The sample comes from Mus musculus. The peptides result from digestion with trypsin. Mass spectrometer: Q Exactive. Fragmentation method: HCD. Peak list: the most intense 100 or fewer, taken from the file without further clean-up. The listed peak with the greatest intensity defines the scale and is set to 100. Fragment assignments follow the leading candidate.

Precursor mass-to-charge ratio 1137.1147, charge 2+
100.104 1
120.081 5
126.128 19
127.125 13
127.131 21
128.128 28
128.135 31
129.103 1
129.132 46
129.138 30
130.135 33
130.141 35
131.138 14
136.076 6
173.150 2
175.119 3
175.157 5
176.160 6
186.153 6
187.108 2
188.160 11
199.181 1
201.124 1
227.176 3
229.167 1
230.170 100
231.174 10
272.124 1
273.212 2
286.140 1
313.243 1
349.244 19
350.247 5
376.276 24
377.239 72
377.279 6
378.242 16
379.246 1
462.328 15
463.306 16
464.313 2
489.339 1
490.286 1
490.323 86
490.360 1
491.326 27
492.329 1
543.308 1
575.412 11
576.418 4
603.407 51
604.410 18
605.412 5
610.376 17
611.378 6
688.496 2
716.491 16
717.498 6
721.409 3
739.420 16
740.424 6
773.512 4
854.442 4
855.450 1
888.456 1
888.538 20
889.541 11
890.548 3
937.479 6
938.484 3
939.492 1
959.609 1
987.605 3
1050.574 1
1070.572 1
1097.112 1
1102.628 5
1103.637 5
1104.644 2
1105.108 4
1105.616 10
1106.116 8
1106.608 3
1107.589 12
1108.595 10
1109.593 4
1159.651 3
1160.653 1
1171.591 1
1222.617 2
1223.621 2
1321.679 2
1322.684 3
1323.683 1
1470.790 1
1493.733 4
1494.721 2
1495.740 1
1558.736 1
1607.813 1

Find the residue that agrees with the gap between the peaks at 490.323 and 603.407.
The peaks are 113.084 apart, matching leucine or isoleucine (L/I) with residue mass 113.084.

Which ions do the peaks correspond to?
- y1, 376.276
- y2, 463.306
- y3, 610.376
- y4, 739.420
- y5, 854.442
- y8, 1171.591
- b1, 377.239
- b2, 490.323
- b3, 603.407
- b4, 716.491
- b5, 773.512
- b6, 888.538
- b7, 987.605
- b8, 1102.628
- b9, 1159.651
- y4-H2O, 721.409
- y6-CH4SO, 937.479
- y7-CH4SO, 1050.574
- y8-CH4SO, 1107.589
- y9-CH4SO, 1222.617
- y10-CH4SO, 1321.679
- y12-CH4SO, 1493.733
- a1, 349.244
- a2, 462.328
- a3, 575.412
- a4, 688.496
- a7, 959.609
- p-CH4SO 2+, 1105.108
- LI-CO internal, 199.181
- LI internal, 227.176
- GDV internal, 272.124
- LGD internal, 286.140
- immonium F, 120.081
- intact tag, 230.170
- reporter, 126.128
- reporter, 127.125
- reporter, 127.131
- reporter, 128.128
- reporter, 128.135
- reporter, 129.132
- reporter, 129.138
- reporter, 130.135
- reporter, 130.141
- reporter, 131.138
- intact tag isotope, 231.174
- a1 isotope, 350.247
- y1 isotope, 377.279
- b1 isotope, 378.242
- b1 2nd isotope, 379.246
- y2 isotope, 464.313
- b2 isotope, 491.326
- b2 2nd isotope, 492.329
- a3 isotope, 576.418
- b3 isotope, 604.410
- b3 2nd isotope, 605.412
- y3 isotope, 611.378
- b4 isotope, 717.498
- y4 isotope, 740.424
- y5 isotope, 855.450
- b6 isotope, 889.541
- b6 2nd isotope, 890.548
- y6-CH4SO isotope, 938.484
- y6-CH4SO 2nd isotope, 939.492
- b8 isotope, 1103.637
- b8 2nd isotope, 1104.644
- y8-CH4SO isotope, 1108.595
- y8-CH4SO 2nd isotope, 1109.593
- b9 isotope, 1160.653
- y9-CH4SO isotope, 1223.621

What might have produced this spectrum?
[TMT6plex]-FLILGDVDGLM[Oxidation]DEFSK[TMT6plex]
Estimated probability: 99%

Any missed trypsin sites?
Missed sites: 0.